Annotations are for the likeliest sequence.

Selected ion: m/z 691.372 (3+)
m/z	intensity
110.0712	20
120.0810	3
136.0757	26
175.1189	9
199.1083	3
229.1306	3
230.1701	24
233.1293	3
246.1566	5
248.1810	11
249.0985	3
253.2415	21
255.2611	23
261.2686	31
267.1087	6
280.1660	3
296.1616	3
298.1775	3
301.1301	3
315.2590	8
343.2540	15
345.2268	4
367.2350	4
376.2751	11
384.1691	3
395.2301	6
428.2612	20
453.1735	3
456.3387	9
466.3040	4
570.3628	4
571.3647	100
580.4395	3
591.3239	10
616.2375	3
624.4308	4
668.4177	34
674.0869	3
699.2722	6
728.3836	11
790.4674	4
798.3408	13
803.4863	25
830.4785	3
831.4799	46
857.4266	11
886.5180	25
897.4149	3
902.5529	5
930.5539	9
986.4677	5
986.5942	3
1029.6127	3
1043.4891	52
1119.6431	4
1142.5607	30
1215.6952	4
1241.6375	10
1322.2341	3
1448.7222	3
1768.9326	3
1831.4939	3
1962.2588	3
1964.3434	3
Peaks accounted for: 175.1189 [y1 +R], 246.1566 [y2 +A], 345.2268 [y3 +V], 428.2612 [y4 +T(-h2o)], 591.3239 [y5 +Y], 728.3836 [y6 +H], 857.4266 [y7 +E], 986.4677 [y8 +E], 1043.4891 [y9 +G], 1142.5607 [y10 +V], 1241.6375 [y11 +V], 343.2540 [b1 +(tmt)-I], 456.3387 [b2 +L], 571.3647 [b3 +D], 668.4177 [b4 +P], 831.4799 [b5 +Y], 930.5539 [b6 +V], 1029.6127 [b7 +V], 229.1306 [y2-17], 315.2590 [a1], 803.4863 [a5], 902.5529 [a6], 249.0985 [EH-18 internal], 267.1087 [EH internal], 301.1301 [HY internal], 384.1691 [HYT(-h2o) internal], 453.1735 [GEEH internal], 110.0712 [imm(H)], 136.0757 [imm(Y)], 230.1701 [tag ion]
Assignment: (tmt)-ILDPYVVGEEHYT(-h2o)VAR
Confidence in the match: 0.90
Runners-up: none
Modified residues: a TMT 6/10/11-plex tag on the N-terminus and dehydration on T13
Molecular formula: C93[13C]4H147N22[15N]O27
Backbone bonds with an ion: 15 of 15
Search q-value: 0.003
Residues whose order the peaks leave open: none

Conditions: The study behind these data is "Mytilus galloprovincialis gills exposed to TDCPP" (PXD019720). The sample is from Mytilus galloprovincialis. Sample conditions: run type: fraction series; material: gills; mixed conditions: control, solvent control (acetone) and TDCPP 10 µg/L at 7 and 28 days; extract: high pH reversed-phase peptide fraction; fraction: fraction 5. The digest was prepared with trypsin. Mass spectrometer: LTQ Orbitrap Elite.